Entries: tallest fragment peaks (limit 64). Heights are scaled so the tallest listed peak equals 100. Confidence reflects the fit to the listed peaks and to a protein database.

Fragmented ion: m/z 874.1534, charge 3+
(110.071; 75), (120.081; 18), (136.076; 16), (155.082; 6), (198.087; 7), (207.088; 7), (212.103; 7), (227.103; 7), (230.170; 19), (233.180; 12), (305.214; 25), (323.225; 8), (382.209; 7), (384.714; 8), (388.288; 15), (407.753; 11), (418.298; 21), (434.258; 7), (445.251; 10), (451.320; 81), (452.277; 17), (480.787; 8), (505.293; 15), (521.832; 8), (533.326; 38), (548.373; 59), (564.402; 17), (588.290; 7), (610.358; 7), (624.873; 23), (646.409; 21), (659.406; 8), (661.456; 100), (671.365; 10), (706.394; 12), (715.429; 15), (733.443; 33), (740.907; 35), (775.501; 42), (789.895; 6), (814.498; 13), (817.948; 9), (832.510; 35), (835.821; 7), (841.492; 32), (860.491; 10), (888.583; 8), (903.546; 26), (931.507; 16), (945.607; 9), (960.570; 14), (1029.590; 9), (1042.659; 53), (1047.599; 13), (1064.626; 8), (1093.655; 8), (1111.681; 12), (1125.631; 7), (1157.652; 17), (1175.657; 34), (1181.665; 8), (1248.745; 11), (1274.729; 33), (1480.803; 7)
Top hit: [TMTpro]-LDISVAGSQVHS[Phospho]PGINPLK[TMTpro] (0.99)
Chemical formula: C101[13C]14H193N26[15N]4O36P
Monoisotopic mass: 2619.4282 Da
Matched intensity: 74%
Bond coverage: 18 of 18
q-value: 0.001
Source protein: B-cell CLL/lymphoma 9 protein (BCL9, O00512)
Residues: 846-864
Neutral mass: 2619.438 Da
Stretches of unproven order: none
What each peak is: 110.071 imm. H, 155.082 internal-PG, 212.103 internal-NP, 305.214 tag ion, 382.209 internal-PGIN, 418.298 b1, 451.320 y1, 521.832 y7++, 533.326 b2, 564.402 y2, 624.873 y9-H3PO4++, 646.409 b3, 661.456 y3, 706.394 b11++, 715.429 b4-H2O, 733.443 b4, 740.907 b12-H3PO4++, 775.501 y4, 789.895 b12++, 814.498 b5-H2O, 817.948 b14-H3PO4++, 832.510 b5, 841.492 parent-H3PO4+++, 888.583 y5, 903.546 b6, 931.507 b16-H3PO4++, 945.607 y6, 960.570 b7, 1029.590 b8-H2O, 1042.659 y7, 1047.599 b8, 1111.681 y8-H3PO4, 1157.652 b9-H2O, 1175.657 b9, 1248.745 y9-H3PO4, 1274.729 b10, 1480.803 b12-H3PO4

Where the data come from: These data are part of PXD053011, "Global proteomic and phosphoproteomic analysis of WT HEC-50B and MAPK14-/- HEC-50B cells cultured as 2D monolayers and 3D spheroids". Origin (species): Homo sapiens. The sample was digested using trypsin. These are HCD spectra acquired on Orbitrap Exploris 480.